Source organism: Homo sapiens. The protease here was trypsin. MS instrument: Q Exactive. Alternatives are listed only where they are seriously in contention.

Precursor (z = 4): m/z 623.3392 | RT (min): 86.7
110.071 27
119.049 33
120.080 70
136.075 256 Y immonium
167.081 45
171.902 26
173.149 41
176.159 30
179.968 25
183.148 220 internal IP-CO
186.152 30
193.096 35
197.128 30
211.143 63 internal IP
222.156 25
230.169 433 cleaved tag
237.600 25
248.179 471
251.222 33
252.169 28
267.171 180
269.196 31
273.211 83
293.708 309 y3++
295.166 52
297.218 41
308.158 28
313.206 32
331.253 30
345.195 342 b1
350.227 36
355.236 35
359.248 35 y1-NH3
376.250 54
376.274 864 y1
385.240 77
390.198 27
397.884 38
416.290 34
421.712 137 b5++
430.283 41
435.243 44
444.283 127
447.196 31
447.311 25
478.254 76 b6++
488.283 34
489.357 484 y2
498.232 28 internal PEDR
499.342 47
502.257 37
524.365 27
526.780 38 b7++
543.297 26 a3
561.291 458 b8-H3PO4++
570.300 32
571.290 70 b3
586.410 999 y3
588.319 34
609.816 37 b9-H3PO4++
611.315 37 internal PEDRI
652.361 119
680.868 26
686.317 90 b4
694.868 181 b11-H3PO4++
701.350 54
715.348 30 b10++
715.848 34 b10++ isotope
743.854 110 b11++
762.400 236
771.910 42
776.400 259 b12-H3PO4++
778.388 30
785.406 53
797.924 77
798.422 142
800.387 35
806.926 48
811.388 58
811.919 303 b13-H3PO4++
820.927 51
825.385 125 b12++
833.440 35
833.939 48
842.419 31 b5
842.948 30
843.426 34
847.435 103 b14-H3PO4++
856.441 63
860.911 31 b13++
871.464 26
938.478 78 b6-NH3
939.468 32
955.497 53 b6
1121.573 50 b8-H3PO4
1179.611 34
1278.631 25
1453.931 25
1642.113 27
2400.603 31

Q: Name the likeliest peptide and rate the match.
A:
1. [TMT6plex]-DPEDRIPS[Phospho]PLGYAAIPIK[TMT6plex] 99%

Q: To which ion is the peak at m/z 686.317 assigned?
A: The peak at m/z 686.317 comes from b4, that is, the first 4 residues (DPED), charge 1+.